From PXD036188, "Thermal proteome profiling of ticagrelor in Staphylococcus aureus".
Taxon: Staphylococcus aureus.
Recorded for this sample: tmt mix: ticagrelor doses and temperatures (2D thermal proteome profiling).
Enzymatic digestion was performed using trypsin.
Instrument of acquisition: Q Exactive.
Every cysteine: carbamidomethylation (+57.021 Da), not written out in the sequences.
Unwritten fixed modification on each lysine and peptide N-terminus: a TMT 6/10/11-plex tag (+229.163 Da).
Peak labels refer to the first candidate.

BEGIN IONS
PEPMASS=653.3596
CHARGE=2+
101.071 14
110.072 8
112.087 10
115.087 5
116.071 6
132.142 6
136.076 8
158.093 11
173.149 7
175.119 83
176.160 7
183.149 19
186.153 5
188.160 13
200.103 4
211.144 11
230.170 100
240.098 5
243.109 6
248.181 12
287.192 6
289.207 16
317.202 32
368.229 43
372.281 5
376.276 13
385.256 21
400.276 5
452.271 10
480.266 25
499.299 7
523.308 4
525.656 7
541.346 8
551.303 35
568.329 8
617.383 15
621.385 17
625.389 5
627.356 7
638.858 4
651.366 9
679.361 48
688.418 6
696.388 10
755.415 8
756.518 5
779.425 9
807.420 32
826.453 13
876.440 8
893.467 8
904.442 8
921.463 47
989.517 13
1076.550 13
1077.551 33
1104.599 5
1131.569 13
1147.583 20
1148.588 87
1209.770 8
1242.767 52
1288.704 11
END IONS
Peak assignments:
101.07	imm. Q
112.09	imm. R-NH3
136.08	imm. Y
158.09	y1-NH3
175.12	y1
183.15	int PL-CO
200.10	int AQ
211.14	int PL
230.17	whole tag
243.11	int QN
289.21	a1
317.20	b1
368.23	y3-NH3
385.26	y3
452.27	a2
480.27	b2
499.30	y4
523.31	a3
551.30	b3
627.36	y5
651.37	a4
679.36	b4
755.42	y6
779.43	a5
807.42	b5
826.45	y7
893.47	a6
904.44	b6-NH3
921.46	b6
989.52	y8
Suggested sequence: SYAQQNPLR (0.99)
PTMs: only the fixed ones; Formula: C54[13C]4H93N16[15N]O17; Theoretical neutral mass: 1304.7040 Da; Mass error: +0.5 ppm; Cleavages seen: 7 of 8; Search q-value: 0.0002; From protein: Protein translocase subunit SecA 1 (secA1, Q99VM2); Organism: Staphylococcus aureus; Measured neutral mass: 1304.705 Da